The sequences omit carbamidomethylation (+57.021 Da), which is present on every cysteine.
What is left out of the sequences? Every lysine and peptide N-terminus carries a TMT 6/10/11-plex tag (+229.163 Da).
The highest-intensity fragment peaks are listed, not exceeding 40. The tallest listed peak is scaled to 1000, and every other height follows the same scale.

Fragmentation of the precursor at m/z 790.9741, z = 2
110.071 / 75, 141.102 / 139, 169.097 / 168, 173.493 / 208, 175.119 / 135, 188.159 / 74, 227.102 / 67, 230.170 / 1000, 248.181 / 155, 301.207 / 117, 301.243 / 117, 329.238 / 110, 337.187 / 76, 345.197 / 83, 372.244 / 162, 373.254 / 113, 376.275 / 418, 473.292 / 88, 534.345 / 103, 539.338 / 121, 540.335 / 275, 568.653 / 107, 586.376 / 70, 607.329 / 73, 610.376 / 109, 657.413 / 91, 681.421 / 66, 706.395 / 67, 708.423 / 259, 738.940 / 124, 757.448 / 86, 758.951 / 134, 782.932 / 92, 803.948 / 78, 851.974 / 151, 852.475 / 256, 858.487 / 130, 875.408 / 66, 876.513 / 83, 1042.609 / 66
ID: VGSLASNIAYK
Probability correct: 0.99
Modified residues: only the fixed ones
Interpreted peaks:
230.170,whole tag
376.275,y1
858.487,b7
539.338,y2
301.243,a1
329.238,b1
610.376,y3
657.413,b5
473.292,b3
586.376,b4
1042.609,b9

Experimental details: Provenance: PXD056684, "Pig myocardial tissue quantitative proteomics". Sample origin: Sus scrofa domesticus. The study asks how low cumulative doses of doxorubicin affect the myocardium of pigs with pre-existing left ventricular pressure overload from aortic banding. Sixteen pigs were split into control, doxorubicin, banding and banding plus doxorubicin groups, and the heart tissue was analysed by TMT10plex quantitative proteomics, with groups mixed within each multiplex run. Proteins were subjected to digestion with trypsin. Mass spectrometer Orbitrap Fusion, fragmentation HCD.